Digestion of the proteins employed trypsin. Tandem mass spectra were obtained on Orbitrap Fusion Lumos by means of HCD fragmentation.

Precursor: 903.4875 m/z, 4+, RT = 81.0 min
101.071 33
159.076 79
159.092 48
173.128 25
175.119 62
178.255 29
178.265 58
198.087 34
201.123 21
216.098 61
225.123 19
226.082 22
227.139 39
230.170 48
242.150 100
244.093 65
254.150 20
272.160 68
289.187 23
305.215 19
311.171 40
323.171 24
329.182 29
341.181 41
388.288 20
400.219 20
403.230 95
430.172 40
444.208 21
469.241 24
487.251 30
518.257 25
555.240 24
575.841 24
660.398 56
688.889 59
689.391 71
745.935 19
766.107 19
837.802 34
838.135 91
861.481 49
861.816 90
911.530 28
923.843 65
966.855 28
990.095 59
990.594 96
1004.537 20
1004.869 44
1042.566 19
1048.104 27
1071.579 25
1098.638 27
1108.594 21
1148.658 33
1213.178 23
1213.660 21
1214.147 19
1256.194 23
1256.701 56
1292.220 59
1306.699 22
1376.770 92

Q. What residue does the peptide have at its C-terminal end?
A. Arginine [R].

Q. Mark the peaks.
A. 101.071: imm(Q), 159.076: b_2, 159.092: imm(W), 175.119: y_1, 254.150: b_3-H2O, 272.160: b_3, 305.215: whole tag, 311.171: internal LQS-H2O, 329.182: internal LQS, 400.219: b_4, 403.230: y_3, 430.172: internal NEW, 444.208: internal SINE, 469.241: b_5-H2O, 487.251: b_5, 518.257: y_4, 575.841: y_7++, 660.398: y_12+++, 688.889: y_9++, 689.391: y_9++ isotope, 766.107: y_15+++, 837.802: y_17+++, 838.135: y_17+++ isotope, 861.481: y_18+++, 861.816: y_18+++ isotope, 990.095: y_12++, 990.594: y_12++ isotope, 1004.537: y_21+++, 1004.869: y_21+++ isotope, 1148.658: y_15++, 1256.194: y_17++, 1256.701: y_17++ isotope, 1376.770: y_9

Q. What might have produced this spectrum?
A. SALQSINEWASQTTDGK[+304.2071]LPEVTK[+304.2071]DVER (0.99)

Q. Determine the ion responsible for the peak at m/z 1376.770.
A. m/z 1376.770 is due to y_9, that is, the last 9 residues (PEVTKDVER), charge 1+.

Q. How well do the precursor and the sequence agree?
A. Expected m/z 903.4857; deviation +2.0 ppm.

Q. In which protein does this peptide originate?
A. Serpin H1 (Serpinh1, P19324), residues 167 to 193.